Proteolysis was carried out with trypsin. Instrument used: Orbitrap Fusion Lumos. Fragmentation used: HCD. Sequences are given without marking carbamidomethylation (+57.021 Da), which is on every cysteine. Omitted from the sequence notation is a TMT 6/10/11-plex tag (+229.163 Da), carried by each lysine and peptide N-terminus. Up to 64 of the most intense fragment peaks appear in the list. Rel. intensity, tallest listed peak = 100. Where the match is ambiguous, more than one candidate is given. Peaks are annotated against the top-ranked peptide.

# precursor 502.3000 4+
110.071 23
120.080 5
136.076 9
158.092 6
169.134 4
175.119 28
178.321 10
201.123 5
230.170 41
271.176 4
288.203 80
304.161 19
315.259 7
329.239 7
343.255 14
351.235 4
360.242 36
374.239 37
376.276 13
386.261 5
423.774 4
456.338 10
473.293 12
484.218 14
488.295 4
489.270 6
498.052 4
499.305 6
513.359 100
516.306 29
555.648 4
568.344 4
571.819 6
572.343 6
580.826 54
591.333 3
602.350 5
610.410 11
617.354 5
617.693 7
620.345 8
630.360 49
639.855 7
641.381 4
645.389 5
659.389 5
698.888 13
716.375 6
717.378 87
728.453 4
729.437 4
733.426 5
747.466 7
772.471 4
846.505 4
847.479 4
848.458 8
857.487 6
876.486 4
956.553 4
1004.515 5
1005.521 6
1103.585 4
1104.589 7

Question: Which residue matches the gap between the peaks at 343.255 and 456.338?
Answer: The difference is 113.083, which corresponds to leucine or isoleucine (L/I), residue mass 113.084.

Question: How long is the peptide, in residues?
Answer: The peptide is 14 residues long.

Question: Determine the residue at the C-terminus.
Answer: R, that is, arginine.

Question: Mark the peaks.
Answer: 175.119 y1 +R, 304.161 y2 +E, 516.306 y7^2+, 580.826 y8^2+ +E, 630.360 y9^2+ +V, 698.888 y10^2+ +H, 343.255 b1 +L, 456.338 b2 +L, 513.359 b3 +G, 610.410 b4 +P, 747.466 b5 +H, 374.239 b5^2+, 423.774 b6^2+ +V, 488.295 b7^2+ +E, 568.344 b12^3+, 158.092 y1-NH3, 571.819 y8-H2O^2+, 315.259 a1, 110.071 imm(H), 230.170 cleaved tag

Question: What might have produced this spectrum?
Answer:
1) LLGPHVEGLKAEER 99%

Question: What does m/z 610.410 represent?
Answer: The identity of the m/z 610.410 peak is b4: the first 4 residues (LLGP), charge 1+.